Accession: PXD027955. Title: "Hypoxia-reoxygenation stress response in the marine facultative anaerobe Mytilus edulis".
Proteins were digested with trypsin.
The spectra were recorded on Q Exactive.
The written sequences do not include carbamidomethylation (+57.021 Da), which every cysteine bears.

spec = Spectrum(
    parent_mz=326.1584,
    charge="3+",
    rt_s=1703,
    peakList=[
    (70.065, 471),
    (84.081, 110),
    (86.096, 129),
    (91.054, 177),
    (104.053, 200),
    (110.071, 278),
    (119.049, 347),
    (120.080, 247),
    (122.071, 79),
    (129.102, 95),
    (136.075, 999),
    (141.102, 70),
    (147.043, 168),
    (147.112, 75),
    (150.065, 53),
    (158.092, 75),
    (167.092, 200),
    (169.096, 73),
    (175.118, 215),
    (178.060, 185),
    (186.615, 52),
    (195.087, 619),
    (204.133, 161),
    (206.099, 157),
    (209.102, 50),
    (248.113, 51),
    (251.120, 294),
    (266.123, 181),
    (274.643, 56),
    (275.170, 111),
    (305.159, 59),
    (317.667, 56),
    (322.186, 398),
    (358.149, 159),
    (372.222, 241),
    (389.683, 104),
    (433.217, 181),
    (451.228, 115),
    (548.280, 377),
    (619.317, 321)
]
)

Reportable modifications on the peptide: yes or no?
The answer is no.

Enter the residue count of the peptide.
The peptide has 8 residues.

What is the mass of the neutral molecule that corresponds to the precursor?
It comes to 975.453 Da, via (m/z − 1.00728) × 3.

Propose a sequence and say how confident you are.
YGHAPEFR
Certainty: high
Next best: nothing close

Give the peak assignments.
Imm-P	70.065
Imm-H	110.071
Imm-F	120.080
Imm-Y	136.075
internal-AP-CO	141.102
y1-NH3	158.092
internal-GH-CO	167.092
internal-AP	169.096
y1	175.118
internal-GH	195.087
internal-HA	209.102
internal-GHA	266.123
y4^2+	274.643
y2-NH3	305.159
y2	322.186
b3	358.149
y3-H2O	433.217
y3	451.228
y4	548.280
y5	619.317

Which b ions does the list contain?
b3.